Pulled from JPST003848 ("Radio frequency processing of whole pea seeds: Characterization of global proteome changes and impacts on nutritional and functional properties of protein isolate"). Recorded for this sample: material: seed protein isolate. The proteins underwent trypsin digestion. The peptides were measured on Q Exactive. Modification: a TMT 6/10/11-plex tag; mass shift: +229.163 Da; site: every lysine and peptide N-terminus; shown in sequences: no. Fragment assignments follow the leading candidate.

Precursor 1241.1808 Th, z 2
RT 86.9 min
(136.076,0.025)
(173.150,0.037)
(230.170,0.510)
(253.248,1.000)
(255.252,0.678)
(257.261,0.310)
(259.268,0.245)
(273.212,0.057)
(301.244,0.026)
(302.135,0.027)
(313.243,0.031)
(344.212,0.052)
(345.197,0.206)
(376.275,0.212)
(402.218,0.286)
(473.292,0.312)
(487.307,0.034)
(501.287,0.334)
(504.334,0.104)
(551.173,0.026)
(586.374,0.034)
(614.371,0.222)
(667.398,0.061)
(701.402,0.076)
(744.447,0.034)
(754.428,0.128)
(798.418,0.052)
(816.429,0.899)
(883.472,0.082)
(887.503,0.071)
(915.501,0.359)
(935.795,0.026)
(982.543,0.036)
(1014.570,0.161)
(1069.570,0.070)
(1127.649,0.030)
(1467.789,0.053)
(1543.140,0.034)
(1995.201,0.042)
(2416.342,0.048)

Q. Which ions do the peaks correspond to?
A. 376.28 y(1) +K | 504.33 y(2) +Q | 667.40 y(3) +Y | 754.43 y(4) +S | 883.47 y(5) +E | 982.54 y(6) +V | 1069.57 y(7) +S | 1467.79 y(11) | 345.20 b(1) +D | 402.22 b(2) +G | 501.29 b(3) +V | 614.37 b(4) +L | 701.40 b(5) +S | 816.43 b(6) +D | 915.50 b(7) +V | 1014.57 b(8) +V | 1127.65 b(9) +L | 487.31 y(2)-NH3 | 798.42 b(6)-H2O | 473.29 a(3) | 586.37 a(4) | 887.50 a(7) | 302.14 internal SDV | 136.08 imm. Y | 230.17 cleaved tag

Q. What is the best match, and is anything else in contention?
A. {"DGVLSDVVLGLDSVESYQK": "99%"}

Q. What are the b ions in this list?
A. b1, b2, b3, b4, b5, b6, b7, b8 and b9.